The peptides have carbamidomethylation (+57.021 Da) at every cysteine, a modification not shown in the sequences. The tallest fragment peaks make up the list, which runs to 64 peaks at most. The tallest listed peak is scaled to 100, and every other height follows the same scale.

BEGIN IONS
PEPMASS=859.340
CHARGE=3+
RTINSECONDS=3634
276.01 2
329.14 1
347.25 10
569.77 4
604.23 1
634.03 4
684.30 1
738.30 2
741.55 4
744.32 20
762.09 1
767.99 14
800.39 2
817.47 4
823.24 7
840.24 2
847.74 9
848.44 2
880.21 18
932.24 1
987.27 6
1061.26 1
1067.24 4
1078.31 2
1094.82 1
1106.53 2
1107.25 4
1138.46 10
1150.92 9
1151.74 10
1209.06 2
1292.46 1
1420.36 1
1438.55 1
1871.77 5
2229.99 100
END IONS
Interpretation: CDAPCTLNYNTKPCPSCDCSR (prob. 99%)
Mods: only the fixed ones | Calculated mass: 2575.0018 Da | Explained intensity: 82% | Bonds covered: 10 of 20 | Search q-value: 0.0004 | Protein match: DUF4817 domain-containing protein (WN55_06996, A0A8X7BK93) | Organism: Trichonephila clavipes | Measured neutral mass: 2574.998 Da
Assigned peaks: 1138.46 [y9], 569.77 [y9++], 634.03 [y10++], 741.55 [y12++], 823.24 [y13++], 880.21 [y14++], 1871.77 [y15], 987.27 [y16++], 1067.24 [y17++], 2229.99 [y18], 744.32 [y18+++], 1150.92 [y19++], 767.99 [y19+++], 347.25 [b3], 604.23 [b5], 1438.55 [b12], 1106.53 [y18-H2O++]

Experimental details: The sample was sourced from Trichonephila clavipes. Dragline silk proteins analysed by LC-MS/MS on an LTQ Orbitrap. The enzyme used for digestion was trypsin. Data were collected on LTQ Orbitrap. Fragment m/z values are accurate only to about 0.5.